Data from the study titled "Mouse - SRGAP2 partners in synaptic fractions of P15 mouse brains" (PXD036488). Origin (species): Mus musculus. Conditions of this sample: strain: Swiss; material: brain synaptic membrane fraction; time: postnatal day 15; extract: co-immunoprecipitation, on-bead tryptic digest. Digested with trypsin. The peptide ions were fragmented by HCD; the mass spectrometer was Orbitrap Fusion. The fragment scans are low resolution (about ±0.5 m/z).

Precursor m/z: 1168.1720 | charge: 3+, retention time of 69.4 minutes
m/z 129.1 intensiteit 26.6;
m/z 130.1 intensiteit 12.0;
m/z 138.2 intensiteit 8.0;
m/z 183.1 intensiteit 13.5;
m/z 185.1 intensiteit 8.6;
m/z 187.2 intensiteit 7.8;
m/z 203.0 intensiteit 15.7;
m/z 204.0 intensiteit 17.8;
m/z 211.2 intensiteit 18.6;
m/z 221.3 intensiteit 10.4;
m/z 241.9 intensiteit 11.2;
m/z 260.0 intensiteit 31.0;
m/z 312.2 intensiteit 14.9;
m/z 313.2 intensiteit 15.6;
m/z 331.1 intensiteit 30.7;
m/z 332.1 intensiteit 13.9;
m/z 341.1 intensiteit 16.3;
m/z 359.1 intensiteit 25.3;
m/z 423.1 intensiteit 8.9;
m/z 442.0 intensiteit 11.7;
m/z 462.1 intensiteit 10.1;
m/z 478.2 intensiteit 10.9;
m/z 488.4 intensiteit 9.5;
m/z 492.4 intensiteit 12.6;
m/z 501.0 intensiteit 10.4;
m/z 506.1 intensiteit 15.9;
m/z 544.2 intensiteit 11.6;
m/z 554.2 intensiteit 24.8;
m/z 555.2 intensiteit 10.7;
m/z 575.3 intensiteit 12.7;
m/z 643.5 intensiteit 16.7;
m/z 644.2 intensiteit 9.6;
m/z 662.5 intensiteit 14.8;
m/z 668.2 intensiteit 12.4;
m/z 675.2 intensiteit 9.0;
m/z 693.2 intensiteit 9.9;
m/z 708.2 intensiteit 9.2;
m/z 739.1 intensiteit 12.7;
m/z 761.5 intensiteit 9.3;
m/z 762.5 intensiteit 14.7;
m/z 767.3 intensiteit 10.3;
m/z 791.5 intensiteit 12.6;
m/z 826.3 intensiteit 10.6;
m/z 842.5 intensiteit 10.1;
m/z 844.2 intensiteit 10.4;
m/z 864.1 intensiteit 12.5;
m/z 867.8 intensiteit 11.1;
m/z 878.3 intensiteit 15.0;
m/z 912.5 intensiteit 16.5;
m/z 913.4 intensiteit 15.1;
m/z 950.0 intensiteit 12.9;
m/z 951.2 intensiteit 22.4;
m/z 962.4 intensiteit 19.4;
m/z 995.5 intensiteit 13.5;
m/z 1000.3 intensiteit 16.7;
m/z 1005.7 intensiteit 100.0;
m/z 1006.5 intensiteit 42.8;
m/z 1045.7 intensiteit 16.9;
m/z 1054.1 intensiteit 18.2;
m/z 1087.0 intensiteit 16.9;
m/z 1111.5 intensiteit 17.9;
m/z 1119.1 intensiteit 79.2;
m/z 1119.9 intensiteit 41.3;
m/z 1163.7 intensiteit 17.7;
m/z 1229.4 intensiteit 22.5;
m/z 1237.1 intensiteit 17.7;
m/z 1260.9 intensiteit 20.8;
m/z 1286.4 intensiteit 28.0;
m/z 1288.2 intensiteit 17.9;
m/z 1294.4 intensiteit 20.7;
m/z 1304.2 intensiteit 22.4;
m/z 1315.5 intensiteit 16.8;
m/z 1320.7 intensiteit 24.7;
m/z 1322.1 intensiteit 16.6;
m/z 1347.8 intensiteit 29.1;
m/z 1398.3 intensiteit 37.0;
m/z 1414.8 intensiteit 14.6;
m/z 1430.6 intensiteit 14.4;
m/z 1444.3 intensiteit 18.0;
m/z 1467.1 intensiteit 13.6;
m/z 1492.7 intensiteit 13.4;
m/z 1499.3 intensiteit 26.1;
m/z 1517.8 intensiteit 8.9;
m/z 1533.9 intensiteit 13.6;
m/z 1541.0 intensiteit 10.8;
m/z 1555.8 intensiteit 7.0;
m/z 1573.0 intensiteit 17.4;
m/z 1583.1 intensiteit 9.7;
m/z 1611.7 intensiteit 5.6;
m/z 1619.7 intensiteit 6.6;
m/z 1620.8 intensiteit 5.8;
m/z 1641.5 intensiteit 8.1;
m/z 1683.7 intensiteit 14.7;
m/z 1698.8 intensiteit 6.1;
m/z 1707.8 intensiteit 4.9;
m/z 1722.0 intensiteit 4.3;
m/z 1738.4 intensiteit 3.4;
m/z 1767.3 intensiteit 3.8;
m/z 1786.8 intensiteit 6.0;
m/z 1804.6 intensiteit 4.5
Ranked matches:
#1 SDGVFSDTSSAIVPSTHMPDANPEFSSGEM(+15.99)QMK, 60%
#2 SDGVFSDTSSAIVPSTHMPDANPEFSSGEMQM(+15.99)K, 40%
The fragments leave the site open.
Organism: Mus musculus
Measured neutral mass: 3501.494 Da
Fragment matches (first sequence): 1119.1: y_20^2+; 1398.3: y_26^2+; 260.0: b_3; 331.1: a_4; 1347.8: y_25^2+; 1286.4: y_11; 129.1: y_1-H2O; 1499.3: y_28^2+; 359.1: b_4; 1304.2: y_24^2+; 1260.9: y_23^2+; 1573.0: y_29^2+; 341.1: b_4-H2O; 506.1: b_5; 203.0: b_2; 878.3: b_9-H2O; 1683.7: y_15; 950.0: b_19-H2O^2+; 575.3: b_6-H2O; 739.1: y_6; 826.3: y_7; 767.3: b_16-H2O^2+; 842.5: y_15^2+; 708.2: b_7